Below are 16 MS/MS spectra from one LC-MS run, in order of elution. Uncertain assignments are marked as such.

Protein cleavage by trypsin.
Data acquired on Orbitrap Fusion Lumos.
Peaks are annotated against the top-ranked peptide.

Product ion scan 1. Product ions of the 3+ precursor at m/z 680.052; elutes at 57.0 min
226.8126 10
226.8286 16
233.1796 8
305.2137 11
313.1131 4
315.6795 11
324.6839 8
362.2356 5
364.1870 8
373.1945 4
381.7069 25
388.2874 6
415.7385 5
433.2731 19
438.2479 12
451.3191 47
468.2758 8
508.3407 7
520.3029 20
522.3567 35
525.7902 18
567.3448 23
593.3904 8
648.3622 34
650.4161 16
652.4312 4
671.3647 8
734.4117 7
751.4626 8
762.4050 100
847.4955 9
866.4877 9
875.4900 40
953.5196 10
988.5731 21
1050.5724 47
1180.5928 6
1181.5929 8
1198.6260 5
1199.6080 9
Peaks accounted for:
762.4050: b5+
451.3191: y1+
1050.5724: y8+
875.4900: b6+
522.3567: y2+
648.3622: b4+
988.5731: b7+
520.3029: b3+
433.2731: b2+
525.7902: y8++
650.4161: y4+
305.2137: whole tag
953.5196: y7+
866.4877: y6+
847.4955: a6+
751.4626: y5+
593.3904: y3+
734.4117: a5+
362.2356: b1+
Match: (+304.21)-GASQNIIPSS(+27.99)TGAAK(+304.21), probability 0.85
Explained intensity: 70%
Bond coverage: 14 of 14

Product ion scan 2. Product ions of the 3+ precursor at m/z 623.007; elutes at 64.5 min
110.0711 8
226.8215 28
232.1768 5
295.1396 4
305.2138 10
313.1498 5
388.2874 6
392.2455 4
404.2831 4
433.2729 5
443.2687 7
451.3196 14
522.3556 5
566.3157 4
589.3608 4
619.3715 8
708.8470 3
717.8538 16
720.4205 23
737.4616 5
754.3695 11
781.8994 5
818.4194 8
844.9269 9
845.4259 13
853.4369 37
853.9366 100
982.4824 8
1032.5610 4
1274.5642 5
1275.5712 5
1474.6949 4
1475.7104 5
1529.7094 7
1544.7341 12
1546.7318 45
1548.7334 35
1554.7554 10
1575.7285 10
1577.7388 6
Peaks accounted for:
853.4369: b6+
451.3196: y1+
754.3695: b5+
305.2138: whole tag
982.4824: b7+
443.2687: y4++
737.4616: y3-NH3+
392.2455: b1+
708.8470: b10++
Match: (+304.21)-STCTGVEMFRK(+304.21), probability 0.99
Explained intensity: 20%
Bond coverage: 5 of 10

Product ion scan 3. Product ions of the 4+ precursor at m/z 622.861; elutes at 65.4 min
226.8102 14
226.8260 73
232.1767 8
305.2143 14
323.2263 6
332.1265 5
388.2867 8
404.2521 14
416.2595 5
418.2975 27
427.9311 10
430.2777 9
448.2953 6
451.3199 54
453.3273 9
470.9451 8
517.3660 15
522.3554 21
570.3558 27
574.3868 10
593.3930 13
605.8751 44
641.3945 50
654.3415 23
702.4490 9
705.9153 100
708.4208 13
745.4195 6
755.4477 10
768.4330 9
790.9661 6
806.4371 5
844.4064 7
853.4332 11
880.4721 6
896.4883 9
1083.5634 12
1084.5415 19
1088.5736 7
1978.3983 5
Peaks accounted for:
705.9153: b8++
451.3199: y1+
641.3945: b7++
605.8751: b6++
570.3558: b5++
522.3554: y2+
305.2143: whole tag
593.3930: y3+
708.4208: y4+
755.4477: b9++
790.9661: b10++
448.2953: b3++
Match: (+304.21)-K(+304.21)GTPFAAQ(+0.98)VAAEDAAK(+304.21), probability 0.99
Explained intensity: 51%
Bond coverage: 11 of 15
Protein: Small ribosomal subunit protein uS11 (rpsK, Q6MJ34)
Protein positions: 58-73
Organism: Bdellovibrio bacteriovorus

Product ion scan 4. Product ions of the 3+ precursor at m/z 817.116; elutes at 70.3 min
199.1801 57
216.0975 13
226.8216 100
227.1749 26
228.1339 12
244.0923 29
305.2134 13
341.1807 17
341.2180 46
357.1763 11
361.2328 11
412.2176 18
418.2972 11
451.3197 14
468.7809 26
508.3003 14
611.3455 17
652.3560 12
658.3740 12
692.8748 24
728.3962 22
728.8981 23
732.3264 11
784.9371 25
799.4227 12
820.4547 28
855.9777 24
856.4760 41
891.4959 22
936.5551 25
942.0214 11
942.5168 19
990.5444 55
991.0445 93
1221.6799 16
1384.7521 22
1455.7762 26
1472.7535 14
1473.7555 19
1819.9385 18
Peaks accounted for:
991.0445: y17++ 13C
199.1801: a2+
990.5444: y17++
341.2180: b3+
856.4760: y14++ 13C
244.0923: internal NE
820.4547: y13++
227.1749: b2+
468.7809: y6++
1455.7762: y11+
784.9371: y12++
936.5551: y6+
855.9777: y14++
692.8748: y10++
728.8981: y11++ 13C
728.3962: y11++
1384.7521: y10+
891.4959: y15++
942.5168: y16++ 13C
412.2176: internal PTAAA
611.3455: y9++
341.1807: internal PTAA
1221.6799: y9+
216.0975: internal GTG
305.2134: whole tag
228.1339: internal IN
357.1763: internal INE
942.0214: y16++
Match: IINEPTAAALAYGLDK(+304.21)GTGNR, probability 0.99
Explained intensity: 75%
Bond coverage: 12 of 20

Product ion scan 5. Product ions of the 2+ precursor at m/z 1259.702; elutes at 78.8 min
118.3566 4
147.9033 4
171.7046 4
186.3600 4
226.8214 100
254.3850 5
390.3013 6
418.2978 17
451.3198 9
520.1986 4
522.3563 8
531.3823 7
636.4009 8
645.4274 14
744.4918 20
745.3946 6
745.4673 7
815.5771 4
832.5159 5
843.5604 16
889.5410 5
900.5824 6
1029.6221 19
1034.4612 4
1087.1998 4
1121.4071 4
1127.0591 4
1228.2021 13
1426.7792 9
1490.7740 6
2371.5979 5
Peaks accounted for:
744.4918: b4+
418.2978: b1+
645.4274: b3+
451.3198: y1+
522.3563: y2+
636.4009: y3+
531.3823: b2+
390.3013: a1+
832.5159: y5+
889.5410: y6+
Match: (+304.21)-IINVIGEPIDEMGPVNAK(+304.21) at M+1, probability 0.90
Explained intensity: 30%
Bond coverage: 9 of 17
Protein: ATP synthase subunit beta (atpD, A0A150WQV8)
Protein positions: 93-110
Organism: Bdellovibrio bacteriovorus

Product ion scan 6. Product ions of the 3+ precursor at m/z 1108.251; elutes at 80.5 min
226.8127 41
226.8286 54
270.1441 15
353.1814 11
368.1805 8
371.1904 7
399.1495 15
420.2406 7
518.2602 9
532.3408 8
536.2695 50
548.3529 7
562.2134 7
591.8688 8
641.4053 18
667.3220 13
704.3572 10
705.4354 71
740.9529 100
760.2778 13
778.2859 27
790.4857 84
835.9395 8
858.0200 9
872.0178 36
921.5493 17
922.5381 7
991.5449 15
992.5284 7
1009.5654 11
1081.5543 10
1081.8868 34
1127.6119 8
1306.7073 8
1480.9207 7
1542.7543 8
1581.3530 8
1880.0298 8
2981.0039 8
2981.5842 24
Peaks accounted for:
740.9529: b9++
790.4857: b10++
705.4354: b8++
536.2695: y5+
872.0178: b11++
641.4053: b7++
921.5493: b12++
399.1495: internal PADD
270.1441: internal PAT
704.3572: y7+
518.2602: y5-H2O+
591.8688: b6++
368.1805: y3+
548.3529: b5++
562.2134: internal PADDY
371.1904: internal PATT
Match: (+304.21)-K(+304.21)GSITSVQAVYVPADDYTDPAPATTF, probability 0.90
Explained intensity: 57%
Bond coverage: 11 of 25
Protein: ATP synthase subunit beta (atpD, Q6MGM7)
Protein positions: 294-319
Organism: Bdellovibrio bacteriovorus

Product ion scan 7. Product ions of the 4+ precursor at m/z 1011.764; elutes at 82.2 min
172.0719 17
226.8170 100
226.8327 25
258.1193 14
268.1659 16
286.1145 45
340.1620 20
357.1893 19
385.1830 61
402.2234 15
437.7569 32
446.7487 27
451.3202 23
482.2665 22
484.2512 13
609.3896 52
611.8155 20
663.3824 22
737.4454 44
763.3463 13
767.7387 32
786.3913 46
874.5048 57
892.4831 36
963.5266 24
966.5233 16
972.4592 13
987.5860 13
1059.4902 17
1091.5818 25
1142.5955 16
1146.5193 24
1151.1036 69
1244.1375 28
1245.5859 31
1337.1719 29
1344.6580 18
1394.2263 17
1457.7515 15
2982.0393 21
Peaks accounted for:
1151.1036: y18++
385.1830: b4+
874.5048: y5+
609.3896: y3+
286.1145: b3+
737.4454: y4+
437.7569: y5++
767.7387: y18+++
1337.1719: y21++
1244.1375: y20++
451.3202: y1+
357.1893: a4+
172.0719: b2+
268.1659: internal GPI
1142.5955: y18-NH3++
966.5233: y14++
258.1193: a3+
987.5860: y6+
484.2512: b5+
Match: NGNVVDYQTGPIIWGEPGTNGQHAFYQLIHQGTK(+304.21), probability 0.90
Explained intensity: 52%
Bond coverage: 13 of 33

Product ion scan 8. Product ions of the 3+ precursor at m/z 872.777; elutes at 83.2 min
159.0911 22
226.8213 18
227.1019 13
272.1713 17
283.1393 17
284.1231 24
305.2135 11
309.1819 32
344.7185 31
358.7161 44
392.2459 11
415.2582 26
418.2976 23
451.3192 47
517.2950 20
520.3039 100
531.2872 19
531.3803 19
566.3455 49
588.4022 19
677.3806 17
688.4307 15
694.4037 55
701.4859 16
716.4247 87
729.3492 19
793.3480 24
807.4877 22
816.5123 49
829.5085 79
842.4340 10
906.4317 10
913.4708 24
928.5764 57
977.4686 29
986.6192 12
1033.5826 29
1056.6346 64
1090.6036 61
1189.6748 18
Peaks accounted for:
816.5123: b5+
977.4686: y9+
793.3480: y7+
913.4708: y9-CH4SO+
418.2976: b1+
588.4022: b3+
531.2872: y5+
729.3492: y7-CH4SO+
531.3803: b2+
272.1713: y2+
701.4859: b4+
986.6192: b7+
305.2135: whole tag
842.4340: y8-CH4SO+
906.4317: y8+
Match: (+304.21)-IIGIDLGTTNSC(+47.98)VAIM(+15.99)DGTTPR, probability 0.80

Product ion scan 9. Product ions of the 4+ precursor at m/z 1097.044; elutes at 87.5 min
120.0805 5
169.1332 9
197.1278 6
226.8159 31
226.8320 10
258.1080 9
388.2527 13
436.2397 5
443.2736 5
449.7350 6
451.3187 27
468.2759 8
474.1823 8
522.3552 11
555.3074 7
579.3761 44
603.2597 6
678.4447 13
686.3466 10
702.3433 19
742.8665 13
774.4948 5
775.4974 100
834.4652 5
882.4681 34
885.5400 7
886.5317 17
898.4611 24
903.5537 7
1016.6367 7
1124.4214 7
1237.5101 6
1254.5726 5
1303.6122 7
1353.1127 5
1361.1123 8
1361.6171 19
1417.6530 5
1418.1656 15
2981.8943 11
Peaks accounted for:
775.4974: y5+
579.3761: y3+
451.3187: y1+
898.4611: b5+
702.3433: b3+
1361.6171: b22++ 13C
886.5317: y6-NH3+
1418.1656: b23++ 13C
678.4447: y4+
388.2527: y5++
522.3552: y2+
258.1080: internal QE
169.1332: internal PV-CO
1361.1123: b22++
474.1823: internal PMMN
468.2759: b1+
1016.6367: y7+
903.5537: y6+
555.3074: b2+
197.1278: internal PV
1417.6530: b23++
120.0805: imm(F)
834.4652: b5-CH4SO+
Match: (+304.21)-YSM(+15.99)PVPMMNIIN(+0.98)GGEHADNNVDIQEFMIQPVGAK(+304.21), probability 0.50 / (+304.21)-YSM(+15.99)PVPMMNIINGGEHADN(+0.98)NVDIQEFMIQPVGAK(+304.21), probability 0.10 / (+304.21)-YSM(+15.99)PVPMMNIINGGEHADNN(+0.98)VDIQEFMIQPVGAK(+304.21), probability 0.10
The peaks do not settle the modification site.

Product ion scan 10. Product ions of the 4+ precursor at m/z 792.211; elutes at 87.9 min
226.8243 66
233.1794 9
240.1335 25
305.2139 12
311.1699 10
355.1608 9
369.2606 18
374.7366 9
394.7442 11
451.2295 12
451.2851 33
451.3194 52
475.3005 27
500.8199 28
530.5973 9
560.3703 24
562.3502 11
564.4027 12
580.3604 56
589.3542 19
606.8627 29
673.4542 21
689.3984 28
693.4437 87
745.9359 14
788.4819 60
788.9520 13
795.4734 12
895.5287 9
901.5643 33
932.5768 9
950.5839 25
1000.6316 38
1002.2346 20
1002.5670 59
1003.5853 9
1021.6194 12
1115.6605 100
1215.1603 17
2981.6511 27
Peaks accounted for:
689.3984: b7++
475.3005: b3++
589.3542: b5++
369.2606: b1++
1215.1603: y19++
745.9359: b8++
788.9520: y11++
305.2139: whole tag
795.4734: b9++
932.5768: b3-NH3+
Match: (+304.21)-K(+304.21)PDLDAQ(+0.98)LVAESIAQQLEK(+304.21)R, probability 0.85
Explained intensity: 16%
Bond coverage: 6 of 19
Protein: Small ribosomal subunit protein uS3 (rpsC, Q6MJ20)
Protein positions: 108-127
Organism: Bdellovibrio bacteriovorus

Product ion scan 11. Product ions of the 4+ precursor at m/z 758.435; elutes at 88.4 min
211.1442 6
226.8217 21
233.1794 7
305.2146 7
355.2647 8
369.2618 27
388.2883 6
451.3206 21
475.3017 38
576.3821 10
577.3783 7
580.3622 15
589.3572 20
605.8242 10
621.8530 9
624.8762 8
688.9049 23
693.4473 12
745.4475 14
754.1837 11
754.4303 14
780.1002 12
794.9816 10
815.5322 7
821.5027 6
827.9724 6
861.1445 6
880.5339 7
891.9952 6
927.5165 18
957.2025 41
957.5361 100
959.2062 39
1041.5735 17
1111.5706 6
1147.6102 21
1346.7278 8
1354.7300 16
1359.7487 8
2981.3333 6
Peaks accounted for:
475.3017: b3++
369.2618: b1++
688.9049: b7++
1147.6102: y18++
451.3206: y1+
589.3572: b5++
927.5165: y14++
580.3622: y2+
754.4303: precursor-NH3++++ 13C
745.4475: b8++
693.4473: y3+
754.1837: precursor-NH3++++
794.9816: b9++
624.8762: b6++
305.2146: whole tag
827.9724: y12++
891.9952: y13++
821.5027: y4+
Match: (+304.21)-K(+304.21)PDLDAQLVAESIAQQLEK(+304.21) plus a sodium ion in place of a proton (+21.982 Da), site not determined, probability 0.90
Protein: Small ribosomal subunit protein uS3 (rpsC, Q6MJ20)
Protein positions: 108-126
Organism: Bdellovibrio bacteriovorus

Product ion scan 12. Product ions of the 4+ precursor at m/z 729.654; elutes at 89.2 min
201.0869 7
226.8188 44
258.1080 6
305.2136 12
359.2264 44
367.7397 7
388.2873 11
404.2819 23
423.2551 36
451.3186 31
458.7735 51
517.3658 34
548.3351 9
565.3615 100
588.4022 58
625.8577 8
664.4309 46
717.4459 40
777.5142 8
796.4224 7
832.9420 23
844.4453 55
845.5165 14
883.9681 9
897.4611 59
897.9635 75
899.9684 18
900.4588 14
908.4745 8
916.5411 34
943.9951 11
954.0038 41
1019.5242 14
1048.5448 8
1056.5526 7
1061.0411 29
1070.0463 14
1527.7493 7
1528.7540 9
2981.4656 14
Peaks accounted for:
565.3615: y2+
588.4022: b3+
844.4453: y12++
664.4309: y3+
717.4459: b4+
916.5411: b6+
517.3658: b2+
451.3186: y1+
404.2819: b1+
899.9684: y13-NH3++
305.2136: whole tag
943.9951: y14++
548.3351: y2-NH3+
908.4745: y13++
777.5142: y4+
201.0869: internal AE
258.1080: internal EQ
Match: (+304.21)-VLAEQALAQPTTDELMTLVNK(+304.21) with a sodium ion in place of a proton (+21.982 Da); the site is not settled, probability 0.90

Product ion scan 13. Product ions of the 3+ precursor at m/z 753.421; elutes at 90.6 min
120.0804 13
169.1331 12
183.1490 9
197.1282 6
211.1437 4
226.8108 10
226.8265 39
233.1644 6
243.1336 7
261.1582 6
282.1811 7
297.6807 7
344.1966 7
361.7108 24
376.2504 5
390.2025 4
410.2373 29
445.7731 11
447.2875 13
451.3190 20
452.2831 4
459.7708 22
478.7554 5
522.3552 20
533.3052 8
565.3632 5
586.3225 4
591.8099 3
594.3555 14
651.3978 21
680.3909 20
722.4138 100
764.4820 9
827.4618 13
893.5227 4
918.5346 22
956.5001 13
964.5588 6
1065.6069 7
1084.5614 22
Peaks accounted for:
410.2373: internal QPIA
1084.5614: b6+
651.3978: y3+
522.3552: y2+
680.3909: b3+
451.3190: y1+
956.5001: b5+
120.0804: imm(F)
827.4618: b4+
764.4820: y4+
282.1811: internal PIA
964.5588: y6+
565.3632: b2+
893.5227: y5+
452.2831: b1+
Match: (+304.21)-FLDFEQPIAELEAK(+304.21), probability 0.99
Explained intensity: 36%
Bond coverage: 12 of 13

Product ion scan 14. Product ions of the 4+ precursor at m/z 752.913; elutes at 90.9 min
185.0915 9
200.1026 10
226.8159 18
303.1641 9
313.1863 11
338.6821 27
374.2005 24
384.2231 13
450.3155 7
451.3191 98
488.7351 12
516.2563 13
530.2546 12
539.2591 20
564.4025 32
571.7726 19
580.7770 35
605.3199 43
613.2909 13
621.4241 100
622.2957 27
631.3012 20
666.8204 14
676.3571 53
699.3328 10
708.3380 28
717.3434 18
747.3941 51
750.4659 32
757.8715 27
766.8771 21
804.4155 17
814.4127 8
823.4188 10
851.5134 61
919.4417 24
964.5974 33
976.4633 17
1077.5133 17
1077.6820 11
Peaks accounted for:
621.4241: y3+
451.3191: y1+
851.5134: y5+
676.3571: b4+
747.3941: b5+
605.3199: b3+
964.5974: y6+
564.4025: y2+
750.4659: y4+
919.4417: b7+
804.4155: b6+
1077.5133: b9+
976.4633: b8+
1077.6820: y7+
313.1863: internal LAQ
200.1026: internal AQ
185.0915: internal TT(-18.01)
Match: (+304.21)-ANDAAGDGTT(-18.01)TATVLAQSIITEGLK(+304.21), probability 0.65 / (+304.21)-ANDAAGDGTTT(-18.01)ATVLAQSIITEGLK(+304.21), probability 0.15 / (+304.21)-ANDAAGDGT(-18.01)TTATVLAQSIITEGLK(+304.21), probability 0.10
The peaks do not settle the modification site.

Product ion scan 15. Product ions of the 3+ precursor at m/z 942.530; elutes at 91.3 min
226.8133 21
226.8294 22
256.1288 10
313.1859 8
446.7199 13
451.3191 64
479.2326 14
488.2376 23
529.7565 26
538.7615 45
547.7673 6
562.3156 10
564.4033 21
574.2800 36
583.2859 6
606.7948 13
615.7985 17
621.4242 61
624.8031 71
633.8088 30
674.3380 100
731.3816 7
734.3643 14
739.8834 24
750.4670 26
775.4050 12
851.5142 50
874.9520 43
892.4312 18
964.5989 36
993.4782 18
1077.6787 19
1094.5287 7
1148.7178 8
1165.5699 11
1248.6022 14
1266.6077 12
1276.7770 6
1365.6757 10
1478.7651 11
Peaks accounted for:
451.3191: y1+
621.4242: y3+
851.5142: y5+
964.5989: y6+
750.4670: y4+
564.4033: y2+
1077.6787: y7+
993.4782: b8+
892.4312: b7+
734.3643: b5+
1248.6022: b11-H2O+
1266.6077: b11+
1478.7651: b13+
1165.5699: b10+
562.3156: b3+
1365.6757: b12+
313.1859: internal LAQ
1148.7178: y8+
1094.5287: b9+
1276.7770: y9+
Match: (+304.21)-DAAGDGTTTATVLAQAIITEGLK(+304.21), probability 0.99
Explained intensity: 44%
Bond coverage: 18 of 22

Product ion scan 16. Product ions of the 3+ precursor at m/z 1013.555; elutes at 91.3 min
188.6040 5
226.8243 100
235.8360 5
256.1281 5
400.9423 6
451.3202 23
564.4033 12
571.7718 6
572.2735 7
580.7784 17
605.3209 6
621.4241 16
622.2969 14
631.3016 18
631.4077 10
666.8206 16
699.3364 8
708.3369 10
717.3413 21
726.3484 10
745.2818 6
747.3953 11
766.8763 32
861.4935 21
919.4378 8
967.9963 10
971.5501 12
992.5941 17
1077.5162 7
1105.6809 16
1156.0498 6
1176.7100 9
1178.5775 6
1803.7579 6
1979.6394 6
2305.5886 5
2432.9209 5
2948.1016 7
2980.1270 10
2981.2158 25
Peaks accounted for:
451.3202: y1+
861.4935: y5-H2O+
992.5941: y6+
621.4241: y3+
1105.6809: y7+
564.4033: y2+
747.3953: b5+
1176.7100: y8+
919.4378: b7+
1077.5162: b9+
605.3209: b3+
Match: (+304.21)-ANDAAGDGTTTATVLAQAIIT(+27.99)EGLK(+304.21), probability 0.40